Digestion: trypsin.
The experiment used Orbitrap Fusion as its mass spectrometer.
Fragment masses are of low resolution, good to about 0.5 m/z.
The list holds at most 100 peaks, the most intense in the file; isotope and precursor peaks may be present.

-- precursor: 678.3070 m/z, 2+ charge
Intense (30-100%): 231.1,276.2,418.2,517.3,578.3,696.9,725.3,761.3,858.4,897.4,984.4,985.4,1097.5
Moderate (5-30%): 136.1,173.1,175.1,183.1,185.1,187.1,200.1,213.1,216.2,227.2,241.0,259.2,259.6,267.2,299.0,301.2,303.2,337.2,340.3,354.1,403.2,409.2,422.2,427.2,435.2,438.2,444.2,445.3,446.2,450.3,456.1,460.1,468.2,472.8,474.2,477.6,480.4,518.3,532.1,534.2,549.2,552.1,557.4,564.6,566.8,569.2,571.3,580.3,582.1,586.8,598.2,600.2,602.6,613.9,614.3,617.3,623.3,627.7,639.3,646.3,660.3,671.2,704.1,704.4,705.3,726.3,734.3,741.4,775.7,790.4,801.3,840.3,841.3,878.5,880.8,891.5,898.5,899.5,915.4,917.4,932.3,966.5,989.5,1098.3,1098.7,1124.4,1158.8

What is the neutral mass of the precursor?
The neutral mass is 1354.599 Da, from (m/z − 1.00728) × 2.

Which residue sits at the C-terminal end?
The residue is arginine (R).

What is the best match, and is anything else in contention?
{"EELSGDFSNTTR": "99%"}

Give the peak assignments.
175.1,y1
231.1,a2
241.0,b2-H2O
259.2,b2 or y2-NH3
276.2,y2
474.2,y4-NH3
549.2,y10++
578.3,y5
725.3,y6
726.3,y6 iso1
840.3,y7
897.4,y8
898.5,y8 iso1
984.4,y9
985.4,y9 iso1
1097.5,y10
1098.3,y10 iso1

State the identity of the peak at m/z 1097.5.
m/z 1097.5 = y10; the last 10 residues (LSGDFSNTTR), charge 1+.

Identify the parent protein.
Enoyl-[acyl-carrier-protein] reductase [NADH] (fabI, Q93DR0), residues 101 to 112.